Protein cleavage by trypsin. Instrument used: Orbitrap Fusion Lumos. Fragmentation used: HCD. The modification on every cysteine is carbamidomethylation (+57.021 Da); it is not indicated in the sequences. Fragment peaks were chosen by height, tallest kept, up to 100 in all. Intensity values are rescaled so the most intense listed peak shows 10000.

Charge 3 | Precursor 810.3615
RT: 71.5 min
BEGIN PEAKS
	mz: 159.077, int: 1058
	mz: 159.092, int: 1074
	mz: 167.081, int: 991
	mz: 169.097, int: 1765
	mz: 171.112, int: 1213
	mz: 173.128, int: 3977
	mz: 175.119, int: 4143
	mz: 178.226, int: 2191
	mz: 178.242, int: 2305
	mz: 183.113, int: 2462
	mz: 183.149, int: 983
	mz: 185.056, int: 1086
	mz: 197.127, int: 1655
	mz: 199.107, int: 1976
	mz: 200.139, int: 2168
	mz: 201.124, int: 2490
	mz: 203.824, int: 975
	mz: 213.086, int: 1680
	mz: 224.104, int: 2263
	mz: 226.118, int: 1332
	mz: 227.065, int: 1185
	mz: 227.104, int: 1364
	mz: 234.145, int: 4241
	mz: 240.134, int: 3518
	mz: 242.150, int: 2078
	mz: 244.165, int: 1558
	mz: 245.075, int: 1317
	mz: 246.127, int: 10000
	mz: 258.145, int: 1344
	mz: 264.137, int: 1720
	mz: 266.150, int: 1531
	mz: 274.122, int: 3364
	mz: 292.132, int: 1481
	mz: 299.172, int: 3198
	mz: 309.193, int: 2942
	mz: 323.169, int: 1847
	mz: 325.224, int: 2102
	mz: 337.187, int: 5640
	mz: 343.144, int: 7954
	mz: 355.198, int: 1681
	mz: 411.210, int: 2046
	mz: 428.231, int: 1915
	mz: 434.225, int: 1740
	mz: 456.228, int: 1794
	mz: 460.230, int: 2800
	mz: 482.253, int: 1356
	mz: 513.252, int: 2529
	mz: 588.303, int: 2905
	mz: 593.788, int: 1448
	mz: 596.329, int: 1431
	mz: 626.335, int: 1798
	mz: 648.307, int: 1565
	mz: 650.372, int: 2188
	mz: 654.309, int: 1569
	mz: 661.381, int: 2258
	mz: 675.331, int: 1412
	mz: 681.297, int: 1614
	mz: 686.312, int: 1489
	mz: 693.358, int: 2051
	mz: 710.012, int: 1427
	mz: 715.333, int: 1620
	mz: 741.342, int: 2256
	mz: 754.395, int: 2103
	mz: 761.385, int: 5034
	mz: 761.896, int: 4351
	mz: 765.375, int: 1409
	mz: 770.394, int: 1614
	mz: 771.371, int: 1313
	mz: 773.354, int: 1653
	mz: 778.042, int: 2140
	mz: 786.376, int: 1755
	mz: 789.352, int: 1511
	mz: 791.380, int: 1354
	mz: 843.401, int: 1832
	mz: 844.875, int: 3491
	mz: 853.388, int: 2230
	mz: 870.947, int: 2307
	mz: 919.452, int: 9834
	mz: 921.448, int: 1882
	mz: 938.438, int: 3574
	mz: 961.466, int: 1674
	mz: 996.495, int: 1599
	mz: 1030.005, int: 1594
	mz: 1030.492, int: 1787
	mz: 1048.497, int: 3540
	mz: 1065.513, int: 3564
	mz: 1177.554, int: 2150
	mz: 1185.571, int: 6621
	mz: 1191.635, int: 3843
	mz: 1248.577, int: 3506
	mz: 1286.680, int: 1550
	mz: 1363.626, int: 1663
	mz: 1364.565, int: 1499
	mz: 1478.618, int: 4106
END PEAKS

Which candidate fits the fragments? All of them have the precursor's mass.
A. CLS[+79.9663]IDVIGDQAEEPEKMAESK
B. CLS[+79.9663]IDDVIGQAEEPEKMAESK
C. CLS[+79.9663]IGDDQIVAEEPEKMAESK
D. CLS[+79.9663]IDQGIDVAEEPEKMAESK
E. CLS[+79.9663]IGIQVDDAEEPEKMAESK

(E)

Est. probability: 99%
Peak identities: 234.15 (y2), 246.13 (a2), 274.12 (b2), 299.17 (GIQ internal), 337.19 (PEK-H2O internal), 343.14 (b3-H3PO4), 355.20 (PEK internal), 434.23 (y4), 456.23 (b4-H3PO4), 460.23 (y8^2+), 513.25 (b5-H3PO4), 626.34 (b6-H3PO4), 693.36 (y6), 754.40 (b7-H3PO4), 789.35 (y14^2+), 844.88 (y15-NH3^2+), 853.39 (y15^2+), 919.45 (y8), 938.44 (y17^2+), 1030.49 (y9-H2O), 1048.50 (y9), 1177.55 (y10), 1248.58 (y11), 1478.62 (y13)